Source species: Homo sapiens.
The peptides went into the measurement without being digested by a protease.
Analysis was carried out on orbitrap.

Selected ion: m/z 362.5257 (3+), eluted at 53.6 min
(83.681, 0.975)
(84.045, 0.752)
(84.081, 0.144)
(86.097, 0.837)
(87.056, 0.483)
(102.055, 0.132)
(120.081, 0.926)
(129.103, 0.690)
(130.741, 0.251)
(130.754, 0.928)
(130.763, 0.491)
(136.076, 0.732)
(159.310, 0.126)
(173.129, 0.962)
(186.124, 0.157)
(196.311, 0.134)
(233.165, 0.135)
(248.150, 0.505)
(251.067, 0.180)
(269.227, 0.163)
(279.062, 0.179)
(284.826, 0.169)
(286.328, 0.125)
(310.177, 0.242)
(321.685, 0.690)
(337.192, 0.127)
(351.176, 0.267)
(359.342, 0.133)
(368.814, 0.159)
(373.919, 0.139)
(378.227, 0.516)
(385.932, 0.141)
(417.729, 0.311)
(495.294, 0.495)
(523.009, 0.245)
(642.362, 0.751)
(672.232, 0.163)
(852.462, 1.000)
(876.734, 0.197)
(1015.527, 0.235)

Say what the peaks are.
{"y2": 310.177, "y4": 495.294, "y4 2+": 248.150, "y5": 642.362, "y5 2+": 321.685, "y6 2+": 378.227, "a1": 87.056, "E-H2O immonium": 84.045, "K-NH3 immonium": 84.081, "L/I immonium": 86.097, "E immonium": 102.055, "F immonium": 120.081, "Y immonium": 136.076}

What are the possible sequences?
  NESLFGKKY [0.99]

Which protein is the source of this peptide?
Four and a half LIM domains protein 2 (FHL2, Q14192), residues 11 to 19.